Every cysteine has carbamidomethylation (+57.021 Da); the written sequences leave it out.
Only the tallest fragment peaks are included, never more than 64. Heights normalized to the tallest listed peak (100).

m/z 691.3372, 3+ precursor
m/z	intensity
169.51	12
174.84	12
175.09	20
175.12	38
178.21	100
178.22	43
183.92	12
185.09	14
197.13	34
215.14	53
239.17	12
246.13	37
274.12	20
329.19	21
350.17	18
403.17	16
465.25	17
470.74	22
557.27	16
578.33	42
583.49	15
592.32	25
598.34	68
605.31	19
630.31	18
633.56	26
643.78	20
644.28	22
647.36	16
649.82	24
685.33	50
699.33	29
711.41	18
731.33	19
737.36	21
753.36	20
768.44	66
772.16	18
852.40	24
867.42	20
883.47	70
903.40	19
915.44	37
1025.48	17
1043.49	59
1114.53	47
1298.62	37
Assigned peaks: 175.12 [y1], 598.34 [y4], 711.41 [y5], 768.44 [y6], 883.47 [y7], 1043.49 [y8], 1114.53 [y9], 1298.62 [y11], 649.82 [y11(2+)], 915.44 [y15(2+)], 1025.48 [y8-H2O], 470.74 [b8-H2O(2+)], 643.78 [b11-H2O(2+)], 644.28 [b11-NH3(2+)], 215.14 [a2], 685.33 [prec-H2O(3+)], 185.09 [int(PS)]
Match: EIKDKCPSACDGLYFLR
Match probability: 0.99
Next best: nothing close
Elemental formula: C90H142N24O28S2
Calculated mass: 2070.9867 Da
Intensity explained: 48%
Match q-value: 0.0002
Neutral mass: 2070.990 Da
Order not fixed by the main ion series: E1-I2, K3-C6, P7-S8, Y14-L16

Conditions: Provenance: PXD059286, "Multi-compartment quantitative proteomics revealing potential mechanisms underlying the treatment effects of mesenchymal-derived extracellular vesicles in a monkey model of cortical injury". The sample analysed here came from Macaca mulatta. The sample: material: depleted plasma; health: cortical injury of primary motor cortex; time: 14 days after injury (before second infusion). Protease for the digest: trypsin. Instrument: Orbitrap Fusion Lumos, HCD.